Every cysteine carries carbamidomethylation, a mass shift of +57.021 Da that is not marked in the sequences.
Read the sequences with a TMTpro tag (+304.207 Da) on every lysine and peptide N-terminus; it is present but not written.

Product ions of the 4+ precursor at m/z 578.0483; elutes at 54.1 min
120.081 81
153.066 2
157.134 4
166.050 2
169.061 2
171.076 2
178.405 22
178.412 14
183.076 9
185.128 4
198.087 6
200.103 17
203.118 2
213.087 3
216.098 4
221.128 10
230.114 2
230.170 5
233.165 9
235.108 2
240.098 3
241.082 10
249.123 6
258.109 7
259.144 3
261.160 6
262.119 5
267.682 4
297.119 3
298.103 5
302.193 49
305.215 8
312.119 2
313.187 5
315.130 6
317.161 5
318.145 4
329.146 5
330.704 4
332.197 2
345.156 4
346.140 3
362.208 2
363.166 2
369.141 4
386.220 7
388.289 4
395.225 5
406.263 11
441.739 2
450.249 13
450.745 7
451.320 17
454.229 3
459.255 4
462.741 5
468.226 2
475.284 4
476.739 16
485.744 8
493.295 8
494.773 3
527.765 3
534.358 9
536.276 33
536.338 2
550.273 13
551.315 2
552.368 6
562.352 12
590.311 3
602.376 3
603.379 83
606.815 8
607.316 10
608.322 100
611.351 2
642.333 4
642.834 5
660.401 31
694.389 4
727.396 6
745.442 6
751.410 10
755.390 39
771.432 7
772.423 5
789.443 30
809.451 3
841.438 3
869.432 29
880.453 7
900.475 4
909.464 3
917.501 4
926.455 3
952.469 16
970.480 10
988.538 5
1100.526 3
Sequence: TSDFNT[Dehydrated]FLAQEGCTK (80%); TSDFNTFLAQEGCT[Dehydrated]K (10%)
These differ only in where the modification sits.
From protein: Cysteine and histidine-rich domain-containing protein 1 (CHORDC1, Q9UHD1); Residues: 199-213; Observed mass: 2308.164 Da
Interpreted peaks under the best match:
b3 608.322
imm. F 120.081
b4 755.390
b5 869.432
y1 451.320
y14++++ 476.739
b6 952.469
b1 406.263
y4-H2O 751.410
y2-H2O 534.358
b2 493.295
tag ion 305.215
y5-H2O 880.453
a4 727.396
internal-QEG 315.130
y2 552.368
internal-AQE 329.146
internal-LAQ 313.187
b2-H2O 475.284
y3-H2O 694.389
internal-FNT[Dehydrated] 345.156
y2-H2O++ 267.682
b3-H2O 590.311
internal-QEG-H2O 297.119
a5 841.438
internal-FLA 332.197

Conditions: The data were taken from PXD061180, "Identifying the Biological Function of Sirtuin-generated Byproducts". Organism: Homo sapiens. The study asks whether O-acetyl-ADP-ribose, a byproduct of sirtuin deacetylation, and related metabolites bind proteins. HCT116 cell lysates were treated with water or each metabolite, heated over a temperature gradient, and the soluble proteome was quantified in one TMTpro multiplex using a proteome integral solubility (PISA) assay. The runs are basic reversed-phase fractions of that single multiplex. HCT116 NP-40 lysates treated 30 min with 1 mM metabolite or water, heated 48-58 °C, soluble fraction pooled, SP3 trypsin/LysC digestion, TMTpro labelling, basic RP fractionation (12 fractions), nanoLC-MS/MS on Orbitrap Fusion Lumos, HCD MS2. Sample details: strain: HCT116; material: cell lysate; extract: soluble fraction after 48-58 °C heat gradient; multiplexed treatments: water control, O-acetyl-ADP-ribose, ADP-ribose, nicotinamide, NAD, AMP (1 mM each). The peptides come from proteins digested with trypsin. Fragmentation was carried out by HCD, with Orbitrap Fusion Lumos as the instrument.